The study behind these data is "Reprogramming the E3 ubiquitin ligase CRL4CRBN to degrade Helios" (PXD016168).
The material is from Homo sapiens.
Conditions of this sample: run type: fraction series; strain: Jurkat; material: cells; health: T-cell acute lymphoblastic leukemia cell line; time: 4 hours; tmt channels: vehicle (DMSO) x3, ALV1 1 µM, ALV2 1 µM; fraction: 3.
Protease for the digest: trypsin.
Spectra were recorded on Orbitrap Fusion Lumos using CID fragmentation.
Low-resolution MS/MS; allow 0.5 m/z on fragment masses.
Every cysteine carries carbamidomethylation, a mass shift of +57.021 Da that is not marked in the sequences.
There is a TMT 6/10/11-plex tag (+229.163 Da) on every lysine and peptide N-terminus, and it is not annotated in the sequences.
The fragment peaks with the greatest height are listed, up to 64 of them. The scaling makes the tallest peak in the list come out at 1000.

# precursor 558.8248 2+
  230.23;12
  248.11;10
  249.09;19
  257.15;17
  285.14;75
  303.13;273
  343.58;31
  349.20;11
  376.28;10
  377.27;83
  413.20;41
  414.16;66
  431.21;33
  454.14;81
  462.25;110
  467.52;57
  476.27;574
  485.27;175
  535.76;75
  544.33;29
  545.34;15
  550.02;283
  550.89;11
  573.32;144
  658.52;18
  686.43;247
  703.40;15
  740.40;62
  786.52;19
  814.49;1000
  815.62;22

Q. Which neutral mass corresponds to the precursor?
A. It is 1115.635 Da, since (m/z − 1.00728) × 2 gives that value.

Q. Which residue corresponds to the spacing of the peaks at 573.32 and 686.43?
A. The spacing of 113.11 matches leucine or isoleucine (L/I), whose residue mass is 113.08.

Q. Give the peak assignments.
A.
y2-H2O: 285.14
y2: 303.13
a1: 349.20
b1: 377.27
y3-H2O: 413.20
y3-NH3: 414.16
y3: 431.21
b6++: 476.27
y4: 544.33
prec-H2O++: 550.02
b3: 573.32
b4: 686.43
y6: 740.40
b5: 814.49
b5 isotope: 815.62

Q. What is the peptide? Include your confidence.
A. FPVIQHF 0.99

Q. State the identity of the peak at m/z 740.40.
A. Ion y6 is the peak at m/z 740.40: the last 6 residues (PVIQHF), charge 1+.

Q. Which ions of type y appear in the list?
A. y2, y3, y4 and y6.

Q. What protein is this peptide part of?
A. Serine/threonine-protein phosphatase 2A activator (PTPA, Q15257), residues 338 to 344.